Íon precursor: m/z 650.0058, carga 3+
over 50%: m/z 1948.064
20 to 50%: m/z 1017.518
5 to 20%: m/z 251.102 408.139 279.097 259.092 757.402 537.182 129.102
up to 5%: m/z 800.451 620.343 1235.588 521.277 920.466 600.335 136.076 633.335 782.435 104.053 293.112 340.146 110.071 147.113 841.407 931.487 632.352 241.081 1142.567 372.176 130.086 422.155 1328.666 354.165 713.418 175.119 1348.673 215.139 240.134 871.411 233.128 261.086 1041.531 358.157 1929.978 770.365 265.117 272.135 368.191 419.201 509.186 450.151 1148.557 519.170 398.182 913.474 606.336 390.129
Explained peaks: 147.113 y1 +K, 521.277 y4 +C[+57.0215]TL, 620.343 y5 +V, 757.402 y6 +H, 920.466 y7 +Y, 1017.518 y8 +P, 1148.557 y9 +M, 1235.588 y10 +S, 1348.673 y11 +I, 600.335 b5, 713.418 b6 +I, 800.451 b7 +S, 931.487 b8 +M, 1328.666 b11 +PYH, 129.102 y1-H2O, 130.086 y1-NH3, 240.134 b2-H2O, 368.191 b3-H2O, 782.435 b7-H2O, 913.474 b8-H2O, 398.182 int. PYH, 104.053 immonium M, 110.071 immonium H, 136.076 immonium Y
Best hit: KEQTLISMPYHVC[+57.0215]TLK 99%
PTMs: carbamidomethylation on C13 | Elemental formula: C86H142N22O25S2 | Calculated mass: 1946.9958 Da | Matched intensity: 32% | Bond coverage: 9 of 15 | Residues whose order the peaks leave open: K1-L5, C13-L15

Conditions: Digestion protease: trypsin. Tandem mass spectra were obtained on Orbitrap Fusion Lumos.